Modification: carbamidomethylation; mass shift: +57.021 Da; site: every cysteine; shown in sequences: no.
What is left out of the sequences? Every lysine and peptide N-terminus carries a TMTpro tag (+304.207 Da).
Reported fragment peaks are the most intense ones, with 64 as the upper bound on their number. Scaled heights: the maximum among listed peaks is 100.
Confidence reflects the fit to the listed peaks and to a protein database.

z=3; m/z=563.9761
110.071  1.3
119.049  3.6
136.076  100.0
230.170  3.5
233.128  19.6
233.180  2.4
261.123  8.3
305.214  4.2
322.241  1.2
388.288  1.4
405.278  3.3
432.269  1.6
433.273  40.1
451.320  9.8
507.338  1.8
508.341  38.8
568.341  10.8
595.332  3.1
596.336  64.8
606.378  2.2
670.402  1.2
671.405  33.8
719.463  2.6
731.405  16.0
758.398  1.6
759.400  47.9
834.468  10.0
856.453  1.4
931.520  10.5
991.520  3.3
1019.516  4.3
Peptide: QYYPYYGK (confident, 99%)
Mods: only the fixed ones; Formula: C70[13C]14H118N12[15N]4O20; Precursor error: +0.3 ppm; Precursor neutral mass: 1688.906 Da; Specificity: one end was not made by the enzyme; Residues the ladder does not order: none
Fragment annotation: 136.076 = Y immonium | 233.128 = internal YP-28 | 261.123 = internal YP | 305.214 = whole tag | 405.278 = a_1 | 433.273 = b_1 | 451.320 = y_1 | 508.341 = y_2 | 568.341 = a_2 | 596.336 = b_2 | 671.405 = y_3 | 731.405 = a_3 | 759.400 = b_3 | 834.468 = y_4 | 856.453 = b_4 | 931.520 = y_5 | 991.520 = a_5 | 1019.516 = b_5

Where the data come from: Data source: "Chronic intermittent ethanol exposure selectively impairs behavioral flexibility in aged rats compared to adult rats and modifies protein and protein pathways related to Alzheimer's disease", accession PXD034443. Taxon: Rattus norvegicus. Recorded for this sample: material: hippocampus; time: young adult (8 weeks old at start); tmt mix: ethanol gavage and water gavage rats; fraction: 12. Protease: trypsin. Spectrometer: Q Exactive HF.